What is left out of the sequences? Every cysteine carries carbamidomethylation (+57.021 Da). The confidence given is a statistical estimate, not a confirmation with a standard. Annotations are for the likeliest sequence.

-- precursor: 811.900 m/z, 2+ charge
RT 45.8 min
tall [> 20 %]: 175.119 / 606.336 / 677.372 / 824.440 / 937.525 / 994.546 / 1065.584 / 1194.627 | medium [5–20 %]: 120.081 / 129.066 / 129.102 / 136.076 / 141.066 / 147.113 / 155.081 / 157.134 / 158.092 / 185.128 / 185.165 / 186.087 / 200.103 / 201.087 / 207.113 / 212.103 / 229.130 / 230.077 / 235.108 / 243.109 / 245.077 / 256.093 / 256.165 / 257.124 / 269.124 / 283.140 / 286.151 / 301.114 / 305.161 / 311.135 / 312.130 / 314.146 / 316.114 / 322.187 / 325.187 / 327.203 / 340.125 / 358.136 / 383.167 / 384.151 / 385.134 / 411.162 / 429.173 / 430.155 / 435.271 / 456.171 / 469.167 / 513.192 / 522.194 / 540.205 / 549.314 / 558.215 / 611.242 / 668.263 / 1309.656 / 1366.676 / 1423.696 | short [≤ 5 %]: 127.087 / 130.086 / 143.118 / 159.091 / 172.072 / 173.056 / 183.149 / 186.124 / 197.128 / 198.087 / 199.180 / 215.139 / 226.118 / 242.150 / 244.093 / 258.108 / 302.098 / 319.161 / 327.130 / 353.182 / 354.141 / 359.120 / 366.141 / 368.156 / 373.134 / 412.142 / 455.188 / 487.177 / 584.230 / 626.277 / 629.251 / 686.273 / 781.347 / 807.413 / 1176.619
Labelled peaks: 120.081 (F immonium) | 129.066 (b2) | 158.092 (y1-NH3) | 172.072 (GN internal) | 173.056 (GD internal) | 175.119 (y1) | 186.087 (GAG internal) | 200.103 (b3) | 201.087 (EA internal) | 229.130 (a4) | 230.077 (GGD internal) | 242.150 (AGI internal) | 243.109 (AGN internal) | 245.077 (DE internal) | 257.124 (b4) | 258.108 (EAG internal) | 286.151 (a5) | 301.114 (AGGD internal) | 302.098 (GDE internal) | 305.161 (y2-NH3) | 314.146 (b5) | 316.114 (DEA internal) | 322.187 (y2) | 359.120 (GGDE internal) | 373.134 (GDEA internal) | 411.162 (b6-H2O) | 429.173 (b6) | 435.271 (y3) | 540.205 (b7-H2O) | 549.314 (y4) | 558.215 (b7) | 606.336 (y5) | 611.242 (b8-H2O) | 629.251 (b8) | 668.263 (b9-H2O) | 677.372 (y6) | 686.273 (b9) | 781.347 (b10-H2O) | 807.413 (y7-NH3) | 824.440 (y7) | 937.525 (y8) | 994.546 (y9) | 1065.584 (y10) | 1176.619 (y11-H2O) | 1194.627 (y11) | 1309.656 (y12) | 1366.676 (y13) | 1423.696 (y14)
Proposed peptides:
1. AGAGGDEAGIFAGNLFR [0.99]
Modifications: none
Formula: C71H107N21O23
Calculated mass: 1621.7849 Da
Intensity explained: 68%
Bond coverage: 15 of 16
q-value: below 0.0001
Taxon: Aliivibrio salmonicida
Neutral mass: 1621.785 Da
Residues whose order the peaks leave open: A1-G2

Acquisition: Sampled organism(s): Aliivibrio salmonicida LFI1238. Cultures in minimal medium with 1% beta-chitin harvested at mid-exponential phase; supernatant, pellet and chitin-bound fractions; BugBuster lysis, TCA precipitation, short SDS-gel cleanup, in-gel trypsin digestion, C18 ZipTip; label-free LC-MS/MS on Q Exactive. Sample details: strain: LFI1238; medium: minimal medium with 1% beta-chitin as sole carbon source; time: mid-exponential phase. Protease: trypsin. Peptides were fragmented with HCD and the spectra were recorded on Q Exactive.